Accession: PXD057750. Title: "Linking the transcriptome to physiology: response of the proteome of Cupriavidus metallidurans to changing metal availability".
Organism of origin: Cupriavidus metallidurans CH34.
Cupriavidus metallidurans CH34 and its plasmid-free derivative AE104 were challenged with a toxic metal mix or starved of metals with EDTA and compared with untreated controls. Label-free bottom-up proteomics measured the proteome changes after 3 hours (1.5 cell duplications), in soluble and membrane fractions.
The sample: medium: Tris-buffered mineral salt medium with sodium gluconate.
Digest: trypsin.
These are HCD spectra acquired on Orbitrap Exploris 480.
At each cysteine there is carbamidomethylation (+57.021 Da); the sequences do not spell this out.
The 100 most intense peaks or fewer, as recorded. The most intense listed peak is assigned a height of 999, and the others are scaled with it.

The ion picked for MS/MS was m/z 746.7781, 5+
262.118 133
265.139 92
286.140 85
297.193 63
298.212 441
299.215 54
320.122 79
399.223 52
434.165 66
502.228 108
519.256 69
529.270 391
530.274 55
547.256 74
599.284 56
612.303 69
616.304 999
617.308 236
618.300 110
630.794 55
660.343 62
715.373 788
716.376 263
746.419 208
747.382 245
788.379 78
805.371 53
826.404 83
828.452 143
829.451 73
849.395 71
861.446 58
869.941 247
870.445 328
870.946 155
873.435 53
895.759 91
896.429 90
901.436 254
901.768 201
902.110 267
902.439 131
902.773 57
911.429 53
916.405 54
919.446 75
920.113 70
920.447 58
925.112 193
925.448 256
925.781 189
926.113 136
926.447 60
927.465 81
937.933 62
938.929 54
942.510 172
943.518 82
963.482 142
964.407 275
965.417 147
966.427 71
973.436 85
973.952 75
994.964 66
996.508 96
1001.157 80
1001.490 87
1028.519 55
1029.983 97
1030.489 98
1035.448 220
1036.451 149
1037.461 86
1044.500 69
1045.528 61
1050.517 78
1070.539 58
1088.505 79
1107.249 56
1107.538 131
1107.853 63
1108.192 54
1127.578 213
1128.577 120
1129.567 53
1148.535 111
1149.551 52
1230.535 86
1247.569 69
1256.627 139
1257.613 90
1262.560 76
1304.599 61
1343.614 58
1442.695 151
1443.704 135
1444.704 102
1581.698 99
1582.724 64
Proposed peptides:
#1 LALLGDFNIAPEDRDVHDPAKWEGQNLVSPQER - high
Molecular formula: C164H253N47O53; Calculated monoisotopic mass: 3728.8547 Da; Intensity explained: 61%; Source protein: Exodeoxyribonuclease III (Xth) (xthA2, Q1LP51); Residues: 149-181; Species: Cupriavidus metallidurans; Precursor neutral mass: 3728.854 Da; Order taken from the database: L1-L3, L4-I9, P11-D15, P19-K21, P30-R33
Peak identities: 262.118 [int. FN], 265.139 [y4 2+], 286.140 [int. LGD], 297.193 [int. PAK], 298.212 [b3], 299.215 [b3 isotope], 320.122 [int. GDF], 399.223 [int. LLGD], 434.165 [int. GDFN], 529.270 [y4], 530.274 [y4 isotope], 599.284 [y5-NH3], 616.304 [y5], 617.308 [y5 isotope], 715.373 [y6], 716.376 [y6 isotope], 828.452 [y7], 829.451 [y7 isotope], 861.446 [b16-H2O 2+], 869.941 [y15 2+], 870.445 [b16 2+], 870.946 [b16 2+ isotope], 901.436 [y23 3+], 901.768 [y23 3+ isotope], 902.110 [y23 3+ 2nd isotope], 902.439 [y23 3+ 3rd isotope], 925.112 [y24 3+], 925.448 [y24 3+ isotope], 925.781 [y24 3+ 2nd isotope], 926.113 [y24 3+ 3rd isotope], 927.465 [y16 2+], 942.510 [y8], 943.518 [y8 isotope], 996.508 [b18 2+], 1045.528 [y18 2+], 1070.539 [y9], 1127.578 [y10], 1128.577 [y10 isotope], 1256.627 [y11], 1442.695 [y12], 1443.704 [y12 isotope], 1444.704 [y12 2nd isotope]